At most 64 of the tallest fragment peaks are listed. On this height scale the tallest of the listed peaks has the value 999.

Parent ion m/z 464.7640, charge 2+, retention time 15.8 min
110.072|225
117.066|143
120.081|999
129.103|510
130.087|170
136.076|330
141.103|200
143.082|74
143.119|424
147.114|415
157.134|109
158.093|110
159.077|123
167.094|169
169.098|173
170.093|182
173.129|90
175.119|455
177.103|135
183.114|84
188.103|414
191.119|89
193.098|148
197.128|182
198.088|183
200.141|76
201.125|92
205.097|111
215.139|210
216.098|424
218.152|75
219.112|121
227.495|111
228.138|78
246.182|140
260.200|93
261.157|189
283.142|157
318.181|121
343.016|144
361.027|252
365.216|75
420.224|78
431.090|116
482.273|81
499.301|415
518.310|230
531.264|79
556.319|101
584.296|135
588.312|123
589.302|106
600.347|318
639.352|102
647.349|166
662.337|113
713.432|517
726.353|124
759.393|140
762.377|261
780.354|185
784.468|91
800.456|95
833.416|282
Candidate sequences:
- [+57.0215]-SAITPGGLR, probability 0.85
- anything else, probability 0.15
Mods: carbamidomethylation on the N-terminus
Precursor mass error: -0.4 ppm
Intensity explained: 25%
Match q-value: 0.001
Source protein: Serine hydroxymethyltransferase, mitochondrial (SHMT2, P34897)
Protein positions: 417-425
Protein's organism: Homo sapiens
Neutral mass: 927.513 Da
Order not fixed by the main ion series: P5-L8
Matched peaks: 175.12 y1 | 499.30 y5 | 600.35 y6 | 713.43 y7 | 784.47 y8 | 216.10 b2 | 158.09 y1-NH3 | 482.27 y5-NH3 | 198.09 b2-H2O | 117.07 a1 | 188.10 a2

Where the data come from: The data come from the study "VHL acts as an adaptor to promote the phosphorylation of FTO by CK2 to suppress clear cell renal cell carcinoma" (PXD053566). The sample derives from Homo sapiens. Digestion enzyme: trypsin. Measured on Q Exactive HF (HCD).